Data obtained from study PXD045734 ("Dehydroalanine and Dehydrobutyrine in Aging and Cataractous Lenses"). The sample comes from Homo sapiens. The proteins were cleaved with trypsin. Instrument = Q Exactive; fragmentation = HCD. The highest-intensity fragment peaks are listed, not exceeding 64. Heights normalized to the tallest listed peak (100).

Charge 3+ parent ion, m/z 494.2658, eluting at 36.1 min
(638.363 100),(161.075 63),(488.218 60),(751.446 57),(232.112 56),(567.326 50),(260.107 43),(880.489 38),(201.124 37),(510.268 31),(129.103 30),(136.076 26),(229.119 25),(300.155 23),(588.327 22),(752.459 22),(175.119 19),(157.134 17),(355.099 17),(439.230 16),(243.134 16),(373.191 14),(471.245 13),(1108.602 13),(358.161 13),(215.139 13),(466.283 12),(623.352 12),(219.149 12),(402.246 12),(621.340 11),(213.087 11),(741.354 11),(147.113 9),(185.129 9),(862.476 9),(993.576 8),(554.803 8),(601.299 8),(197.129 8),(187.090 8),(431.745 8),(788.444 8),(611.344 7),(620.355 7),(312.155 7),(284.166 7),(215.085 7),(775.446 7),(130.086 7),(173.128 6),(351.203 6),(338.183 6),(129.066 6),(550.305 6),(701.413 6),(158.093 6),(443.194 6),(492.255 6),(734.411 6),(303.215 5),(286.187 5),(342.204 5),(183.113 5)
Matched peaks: 147.113 = y1, 303.215 = y2, 466.283 = y3, 567.326 = y4, 284.166 = y4++, 638.363 = y5, 751.446 = y6, 880.489 = y7, 993.576 = y8, 1108.602 = y9, 554.803 = y9++, 611.344 = y10++, 260.107 = b2, 373.191 = b3, 488.218 = b4, 601.299 = b5, 129.103 = y1-H2O, 130.086 = y1-NH3, 286.187 = y2-NH3, 550.305 = y4-NH3, 620.355 = y5-H2O, 621.340 = y5-NH3, 862.476 = y7-H2O, 431.745 = y7-H2O++, 161.075 = a1, 232.112 = a2, 157.134 = int(AL-CO), 185.129 = int(AL), 201.124 = int(LD-CO), 215.139 = int(IE-CO), 229.119 = int(LD), 243.134 = int(IE), 300.155 = int(ALD), 342.204 = int(LDI), 358.161 = int(DIE), 471.245 = int(LDIE), 492.255 = int(ATYR), 136.076 = imm(Y)
Proposed peptide: [Carbamidomethyl]-MALDIEIATYRK, probability 0.70 / anything else, probability 0.30